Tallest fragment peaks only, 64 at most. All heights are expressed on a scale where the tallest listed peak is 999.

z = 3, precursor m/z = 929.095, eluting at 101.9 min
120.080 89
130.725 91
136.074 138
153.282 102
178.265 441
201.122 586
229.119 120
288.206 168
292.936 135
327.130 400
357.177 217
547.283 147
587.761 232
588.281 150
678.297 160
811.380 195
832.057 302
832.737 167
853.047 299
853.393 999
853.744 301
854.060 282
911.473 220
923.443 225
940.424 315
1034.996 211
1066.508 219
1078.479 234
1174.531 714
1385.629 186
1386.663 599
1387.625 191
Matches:
1. DIPNDVHDFIGQM(+15.99)LPHEYYFYR (low, 60%)
Observed mass: 2784.263 Da
Fragment annotation: 120.080: imm. F, 136.074: imm. Y, 201.122: a2, 229.119: b2, 327.130: internal-PND, 587.761: y8++, 811.380: y5, 923.443: b16++, 940.424: y6, 1066.508: y16++, 1174.531: y8

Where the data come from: Conditions of this sample: organism: Saccharomyces cerevisiae. Digested with trypsin. Ions fragmented via HCD.